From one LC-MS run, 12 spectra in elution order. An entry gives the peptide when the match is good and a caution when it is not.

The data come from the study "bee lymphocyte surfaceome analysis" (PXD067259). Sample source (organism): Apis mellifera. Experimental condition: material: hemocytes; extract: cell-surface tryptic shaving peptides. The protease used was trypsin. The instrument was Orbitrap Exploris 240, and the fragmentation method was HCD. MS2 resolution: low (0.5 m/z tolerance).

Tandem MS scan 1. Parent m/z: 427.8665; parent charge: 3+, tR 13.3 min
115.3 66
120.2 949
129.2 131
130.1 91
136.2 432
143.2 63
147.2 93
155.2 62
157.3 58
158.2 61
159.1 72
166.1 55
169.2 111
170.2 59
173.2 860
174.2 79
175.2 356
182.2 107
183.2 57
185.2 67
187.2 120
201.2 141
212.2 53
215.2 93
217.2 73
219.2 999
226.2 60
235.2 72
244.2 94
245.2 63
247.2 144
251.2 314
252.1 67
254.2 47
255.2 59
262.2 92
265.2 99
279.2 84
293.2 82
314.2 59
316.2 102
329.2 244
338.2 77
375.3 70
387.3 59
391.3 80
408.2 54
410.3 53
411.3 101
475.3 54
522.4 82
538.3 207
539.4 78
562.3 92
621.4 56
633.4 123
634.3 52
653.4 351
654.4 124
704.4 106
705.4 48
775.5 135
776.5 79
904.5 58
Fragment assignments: immonium Y at 136.2, y1 at 175.2, y7 at 775.5, y5 at 633.4, a2 at 187.2, y6 at 704.4, b6-H2O++ at 316.2, b2 at 215.2, y4 at 562.3, y7 iso1 at 776.5, y2 at 338.2, y1-NH3 at 158.2, y1-H2O at 157.3, y8 at 904.5, y3 at 475.3, y5 iso1 at 634.3, y6 iso1 at 705.4
Ranking: {"VDYEAAASHYR": "90%"}
Formula: C56H80N16O19

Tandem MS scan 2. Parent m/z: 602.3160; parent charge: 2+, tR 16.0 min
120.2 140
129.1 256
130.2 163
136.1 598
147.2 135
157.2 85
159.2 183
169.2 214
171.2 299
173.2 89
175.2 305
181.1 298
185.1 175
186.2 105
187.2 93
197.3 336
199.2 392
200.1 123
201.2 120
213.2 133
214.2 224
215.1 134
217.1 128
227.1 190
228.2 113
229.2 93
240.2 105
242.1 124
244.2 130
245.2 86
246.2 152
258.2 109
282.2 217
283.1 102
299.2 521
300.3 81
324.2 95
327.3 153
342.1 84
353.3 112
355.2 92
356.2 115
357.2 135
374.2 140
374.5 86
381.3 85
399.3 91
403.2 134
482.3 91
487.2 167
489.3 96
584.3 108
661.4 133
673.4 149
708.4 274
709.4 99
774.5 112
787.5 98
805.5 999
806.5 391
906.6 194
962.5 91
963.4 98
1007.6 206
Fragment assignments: y7 at 805.5, y7 iso1 at 806.5, b2 at 197.3, y6 at 708.4, a2 at 169.2, y9 at 1007.6, y8 at 906.6, immonium F at 120.2, y1 at 147.2, y6 iso1 at 709.4, y7-H2O at 787.5, y4 at 482.3, b4 at 399.3, b4-H2O at 381.3
Ranking: {"VPTTPPESTFK": "95%"}
Formula: C55H86N12O18

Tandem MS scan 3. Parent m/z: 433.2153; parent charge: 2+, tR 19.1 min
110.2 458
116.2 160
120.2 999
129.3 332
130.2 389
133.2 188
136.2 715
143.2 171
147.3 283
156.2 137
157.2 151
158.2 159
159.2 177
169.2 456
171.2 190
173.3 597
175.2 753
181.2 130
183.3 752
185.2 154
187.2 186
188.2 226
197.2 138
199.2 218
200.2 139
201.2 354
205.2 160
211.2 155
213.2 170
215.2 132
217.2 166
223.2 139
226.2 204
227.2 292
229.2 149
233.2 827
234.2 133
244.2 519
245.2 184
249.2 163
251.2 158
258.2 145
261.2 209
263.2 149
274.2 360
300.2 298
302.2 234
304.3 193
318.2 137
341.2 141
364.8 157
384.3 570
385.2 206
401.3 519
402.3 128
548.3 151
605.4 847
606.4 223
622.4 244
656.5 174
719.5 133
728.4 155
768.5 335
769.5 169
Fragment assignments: immonium F at 120.2, y5 at 605.4, a2 at 233.2, y1 at 175.2, y3 at 401.3, b3-H2O at 300.2, y5 iso1 at 606.4, b2 at 261.2, y2 at 304.3, y1-NH3 at 158.2, y4 at 548.3, y1-H2O at 157.2, b3 at 318.2, y3 iso1 at 402.3
Ranking: {"M[+15.9949]LGFPER": "85%"}
Formula: C38H60N10O11S

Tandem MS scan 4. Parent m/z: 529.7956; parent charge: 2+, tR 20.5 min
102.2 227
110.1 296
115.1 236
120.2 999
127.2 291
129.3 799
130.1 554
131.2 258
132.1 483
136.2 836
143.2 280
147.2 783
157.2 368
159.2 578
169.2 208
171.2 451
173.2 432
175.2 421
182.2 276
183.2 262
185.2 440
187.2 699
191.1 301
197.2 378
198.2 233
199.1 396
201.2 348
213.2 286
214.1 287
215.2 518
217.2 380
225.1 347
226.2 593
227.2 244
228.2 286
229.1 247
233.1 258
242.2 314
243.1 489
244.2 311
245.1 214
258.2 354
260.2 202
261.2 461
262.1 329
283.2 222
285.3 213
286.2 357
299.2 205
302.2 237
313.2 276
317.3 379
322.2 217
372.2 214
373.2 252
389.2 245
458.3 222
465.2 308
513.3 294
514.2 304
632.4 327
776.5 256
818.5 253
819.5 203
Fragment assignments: y1 at 147.2, y2-H2O at 243.1, y2 at 261.2, a3 at 317.3, b2 at 258.2, y9++ at 465.2, b5 at 513.3, a1 at 102.2, y6++ at 322.2
Ranking: {"EKSAPSVVNK": "70%"}

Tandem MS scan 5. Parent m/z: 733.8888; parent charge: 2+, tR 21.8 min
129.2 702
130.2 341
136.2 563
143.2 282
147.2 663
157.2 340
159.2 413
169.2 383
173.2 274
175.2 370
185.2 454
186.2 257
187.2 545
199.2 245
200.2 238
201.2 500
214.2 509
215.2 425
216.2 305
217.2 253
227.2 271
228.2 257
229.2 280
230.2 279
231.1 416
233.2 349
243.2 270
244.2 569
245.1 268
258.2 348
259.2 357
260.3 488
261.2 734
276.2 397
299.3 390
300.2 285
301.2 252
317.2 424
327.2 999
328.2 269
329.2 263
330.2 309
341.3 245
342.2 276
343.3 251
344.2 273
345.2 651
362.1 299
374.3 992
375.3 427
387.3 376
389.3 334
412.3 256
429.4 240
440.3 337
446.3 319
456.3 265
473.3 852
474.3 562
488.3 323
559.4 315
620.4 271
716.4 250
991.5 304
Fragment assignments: none
Ranking: unidentified

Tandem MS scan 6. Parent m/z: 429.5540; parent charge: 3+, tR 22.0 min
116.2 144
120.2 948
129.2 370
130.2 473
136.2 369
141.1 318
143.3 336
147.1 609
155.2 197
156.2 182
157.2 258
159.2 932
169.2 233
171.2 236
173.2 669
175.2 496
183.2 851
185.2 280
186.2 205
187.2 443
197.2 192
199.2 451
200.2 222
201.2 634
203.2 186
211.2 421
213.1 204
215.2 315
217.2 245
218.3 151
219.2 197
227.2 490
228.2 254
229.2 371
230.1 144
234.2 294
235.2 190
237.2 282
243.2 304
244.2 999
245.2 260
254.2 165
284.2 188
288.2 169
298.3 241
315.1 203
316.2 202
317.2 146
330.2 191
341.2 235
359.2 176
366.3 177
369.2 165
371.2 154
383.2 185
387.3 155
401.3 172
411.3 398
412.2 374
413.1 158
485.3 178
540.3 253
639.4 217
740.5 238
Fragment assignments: immonium W at 159.2, y1 at 147.1, a2 at 215.2, b2 at 243.2, a3 at 401.3, b6++ at 371.2
Ranking: {"QNWNVVGSGPTK": "35%", "NFGDITVEHVR": "30%"}

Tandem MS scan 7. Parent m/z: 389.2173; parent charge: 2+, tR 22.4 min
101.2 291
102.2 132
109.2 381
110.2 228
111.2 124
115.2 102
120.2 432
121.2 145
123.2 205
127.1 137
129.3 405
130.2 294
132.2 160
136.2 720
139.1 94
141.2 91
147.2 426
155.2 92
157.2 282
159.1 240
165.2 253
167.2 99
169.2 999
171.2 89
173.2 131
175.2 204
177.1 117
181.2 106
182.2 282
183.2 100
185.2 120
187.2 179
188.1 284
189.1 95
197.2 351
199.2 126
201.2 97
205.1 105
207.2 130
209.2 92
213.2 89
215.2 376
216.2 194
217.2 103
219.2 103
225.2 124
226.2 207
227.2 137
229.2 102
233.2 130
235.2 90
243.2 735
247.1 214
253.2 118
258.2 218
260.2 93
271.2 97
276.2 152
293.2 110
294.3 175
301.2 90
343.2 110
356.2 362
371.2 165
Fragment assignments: none
Ranking: no peptide assigned

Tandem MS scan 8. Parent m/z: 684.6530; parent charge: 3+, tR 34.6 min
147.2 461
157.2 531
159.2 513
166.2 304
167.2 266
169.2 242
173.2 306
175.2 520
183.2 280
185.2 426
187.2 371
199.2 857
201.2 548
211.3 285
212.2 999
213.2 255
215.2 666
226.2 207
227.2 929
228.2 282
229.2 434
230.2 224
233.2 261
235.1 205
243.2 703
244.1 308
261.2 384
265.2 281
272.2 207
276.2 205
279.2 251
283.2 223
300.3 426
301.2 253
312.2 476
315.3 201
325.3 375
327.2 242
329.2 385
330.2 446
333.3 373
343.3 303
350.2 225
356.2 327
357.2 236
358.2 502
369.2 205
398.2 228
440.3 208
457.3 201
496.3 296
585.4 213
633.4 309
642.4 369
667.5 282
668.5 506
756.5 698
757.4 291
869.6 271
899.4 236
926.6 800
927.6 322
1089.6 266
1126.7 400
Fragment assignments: y1 at 147.2, b4-H2O at 325.3, y2 at 333.3, y4 at 633.4, b4 at 343.3, y3 at 496.3, b6++ at 265.2, y8 at 1089.6, b5-H2O at 440.3, y2-H2O or a4 at 315.3
Ranking: {"GTAIDAYDGVNNDIHYWK": "90%"}
Formula: C92H130N24O30

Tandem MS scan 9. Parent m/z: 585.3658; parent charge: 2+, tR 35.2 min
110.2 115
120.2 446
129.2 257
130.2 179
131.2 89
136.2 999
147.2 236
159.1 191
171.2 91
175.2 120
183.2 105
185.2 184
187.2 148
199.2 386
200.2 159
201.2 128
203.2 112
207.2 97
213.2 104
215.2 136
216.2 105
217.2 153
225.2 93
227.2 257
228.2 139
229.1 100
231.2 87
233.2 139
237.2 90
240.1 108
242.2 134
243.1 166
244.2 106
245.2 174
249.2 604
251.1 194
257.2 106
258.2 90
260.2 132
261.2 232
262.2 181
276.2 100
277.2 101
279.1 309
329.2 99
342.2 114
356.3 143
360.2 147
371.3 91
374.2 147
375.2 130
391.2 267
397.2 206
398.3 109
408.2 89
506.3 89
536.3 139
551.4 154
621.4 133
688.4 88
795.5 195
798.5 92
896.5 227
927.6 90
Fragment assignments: b7 at 795.5, b2 at 243.1, a2 at 215.2, y1 at 175.2, b3 at 342.2, b2-H2O at 225.2, y8 at 927.6
Ranking: {"ELVLLNLSIR": "10%", "RTLPLITDLK": "10%", "EIINISKKPK": "5%"}

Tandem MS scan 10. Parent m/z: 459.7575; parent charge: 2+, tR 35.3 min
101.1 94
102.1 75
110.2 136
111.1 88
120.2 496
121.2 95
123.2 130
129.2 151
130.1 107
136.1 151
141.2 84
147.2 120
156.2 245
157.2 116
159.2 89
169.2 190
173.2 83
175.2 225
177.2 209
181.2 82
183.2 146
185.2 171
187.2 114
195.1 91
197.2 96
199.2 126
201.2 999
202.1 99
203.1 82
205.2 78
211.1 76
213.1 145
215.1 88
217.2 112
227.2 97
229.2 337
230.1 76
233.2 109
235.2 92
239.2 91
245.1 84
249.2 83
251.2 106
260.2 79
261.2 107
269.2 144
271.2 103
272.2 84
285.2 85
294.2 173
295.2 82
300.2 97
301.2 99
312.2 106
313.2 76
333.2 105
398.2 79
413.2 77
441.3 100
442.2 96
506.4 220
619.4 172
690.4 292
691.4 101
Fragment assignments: a2 at 201.2, b2 at 229.2, y6 at 690.4, y1 at 175.2, y4 at 506.4, y5 at 619.4, y2-NH3 at 271.2, y6 iso1 at 691.4, b3 at 300.2, b4 at 413.2, b2-H2O at 211.1
Ranking: {"DLALSMLR": "60%"}

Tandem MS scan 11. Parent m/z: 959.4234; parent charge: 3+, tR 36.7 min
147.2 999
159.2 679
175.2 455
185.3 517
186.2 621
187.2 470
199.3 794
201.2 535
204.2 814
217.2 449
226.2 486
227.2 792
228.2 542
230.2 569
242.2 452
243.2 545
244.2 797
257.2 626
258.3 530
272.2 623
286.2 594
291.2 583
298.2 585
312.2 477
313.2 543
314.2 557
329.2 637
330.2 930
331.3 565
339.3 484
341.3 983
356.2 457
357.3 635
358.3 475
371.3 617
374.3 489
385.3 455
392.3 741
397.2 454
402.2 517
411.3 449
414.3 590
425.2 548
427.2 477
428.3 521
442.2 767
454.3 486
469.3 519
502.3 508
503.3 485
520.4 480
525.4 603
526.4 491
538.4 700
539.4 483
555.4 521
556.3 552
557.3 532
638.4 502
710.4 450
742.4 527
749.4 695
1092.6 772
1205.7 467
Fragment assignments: none
Ranking: no reliable match

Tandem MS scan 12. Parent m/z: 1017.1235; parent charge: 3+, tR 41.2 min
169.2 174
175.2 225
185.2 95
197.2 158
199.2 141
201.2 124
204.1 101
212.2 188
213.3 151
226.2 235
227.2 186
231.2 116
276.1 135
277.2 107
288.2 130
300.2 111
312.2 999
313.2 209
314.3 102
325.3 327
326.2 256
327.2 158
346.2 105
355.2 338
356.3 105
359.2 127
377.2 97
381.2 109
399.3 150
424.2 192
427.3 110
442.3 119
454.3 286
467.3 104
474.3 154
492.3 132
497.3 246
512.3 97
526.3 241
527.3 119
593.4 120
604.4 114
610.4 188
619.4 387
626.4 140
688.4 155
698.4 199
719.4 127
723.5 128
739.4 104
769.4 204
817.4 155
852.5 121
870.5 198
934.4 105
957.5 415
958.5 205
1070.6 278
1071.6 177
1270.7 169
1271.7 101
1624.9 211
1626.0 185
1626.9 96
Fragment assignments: y2 at 312.2, y9 at 957.5, y10 at 1070.6, y4 at 526.3, y1 at 175.2, y15 at 1624.9, y9 iso1 at 958.5, y7 at 769.4, y6 at 698.4, y8 at 870.5, y15 iso1 at 1626.0, y10 iso1 at 1071.6, y12 at 1270.7, b8 at 817.4, b7 at 688.4, b5-H2O at 474.3, b3 at 276.1, b5 at 492.3, b4-H2O at 359.2, y8-H2O at 852.5, y3 at 427.3, y12 iso1 at 1271.7, b4 at 377.2
Ranking: {"AGFTDPVEYDDSQPQESLLSTAGDVDHR": "99%"}
Formula: C129H193N35O51